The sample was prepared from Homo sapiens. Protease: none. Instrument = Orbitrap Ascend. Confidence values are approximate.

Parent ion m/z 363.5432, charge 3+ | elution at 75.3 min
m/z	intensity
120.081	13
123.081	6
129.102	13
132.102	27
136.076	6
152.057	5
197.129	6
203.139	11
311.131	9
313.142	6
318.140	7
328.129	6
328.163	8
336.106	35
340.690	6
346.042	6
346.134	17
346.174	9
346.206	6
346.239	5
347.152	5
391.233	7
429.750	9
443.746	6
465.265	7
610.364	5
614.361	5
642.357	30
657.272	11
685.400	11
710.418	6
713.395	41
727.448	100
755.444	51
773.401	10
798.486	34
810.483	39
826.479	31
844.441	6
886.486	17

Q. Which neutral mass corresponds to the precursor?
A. 1087.608 Da, obtained as 3 × (m/z − 1.00728).

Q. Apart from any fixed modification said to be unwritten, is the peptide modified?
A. No, there is none to report.

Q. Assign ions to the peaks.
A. y1 +L at 132.10; y2 +A at 203.14; b5 at 642.36; b6 +I at 755.44; b7 +M at 886.49; b7^2 at 443.75; a5 at 614.36; a6 at 727.45

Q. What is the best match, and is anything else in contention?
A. KLRDEIMAL [confident]

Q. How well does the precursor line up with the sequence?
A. The theoretical value, m/z 363.5426, yields a relative error of +1.7 ppm.

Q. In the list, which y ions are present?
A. y1 and y2.

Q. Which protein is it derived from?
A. Dystonin (DST, Q03001), residues 468 to 476.